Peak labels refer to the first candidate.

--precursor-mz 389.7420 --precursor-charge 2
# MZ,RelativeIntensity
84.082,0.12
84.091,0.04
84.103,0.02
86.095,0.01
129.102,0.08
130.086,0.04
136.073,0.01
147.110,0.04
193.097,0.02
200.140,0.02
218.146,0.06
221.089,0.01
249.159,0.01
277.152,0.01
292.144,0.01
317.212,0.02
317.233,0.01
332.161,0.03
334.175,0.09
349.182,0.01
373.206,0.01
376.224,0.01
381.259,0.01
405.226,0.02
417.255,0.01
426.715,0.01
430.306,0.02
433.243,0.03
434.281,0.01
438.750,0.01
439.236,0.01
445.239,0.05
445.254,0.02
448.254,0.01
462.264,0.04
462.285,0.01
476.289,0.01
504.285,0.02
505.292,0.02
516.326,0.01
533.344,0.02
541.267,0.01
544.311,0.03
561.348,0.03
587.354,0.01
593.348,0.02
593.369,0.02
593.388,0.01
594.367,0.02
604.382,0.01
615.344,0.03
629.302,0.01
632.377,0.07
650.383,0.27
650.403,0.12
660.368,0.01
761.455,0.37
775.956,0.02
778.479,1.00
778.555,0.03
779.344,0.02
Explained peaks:
| m/z | ion |
|---|---|
| 86.095 | imm(L/I) |
| 129.102 | y1-H2O |
| 130.086 | y1-NH3 |
| 136.073 | imm(Y) |
| 147.110 | y1 |
| 218.146 | y2 |
| 317.212 | y3 |
| 332.161 | b3-NH3 |
| 334.175 | internal-GYL |
| 349.182 | b3 |
| 376.224 | internal-YLV |
| 430.306 | y4 |
| 433.243 | internal-GYLV |
| 445.239 | b4-NH3 |
| 462.264 | b4 |
| 533.344 | a5 |
| 544.311 | b5-NH3 |
| 561.348 | b5 |
| 593.369 | y5 |
| 604.382 | a6 |
| 615.344 | b6-NH3 |
| 632.377 | b6 |
| 650.383 | y6 |
| 778.479 | precursor |
Top candidate: KGYLVAK (confident, 99%)
PTMs: none
Chemical formula: C37H63N9O9
Matched intensity: 64%
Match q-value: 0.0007
Organism: Helicobacter pylori
Residues whose order the peaks leave open: none

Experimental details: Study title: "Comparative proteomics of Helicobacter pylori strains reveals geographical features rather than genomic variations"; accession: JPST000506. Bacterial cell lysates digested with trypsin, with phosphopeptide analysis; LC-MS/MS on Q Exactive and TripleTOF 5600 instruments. Conditions of this sample: organism: Helicobacter pylori. Digest: trypsin.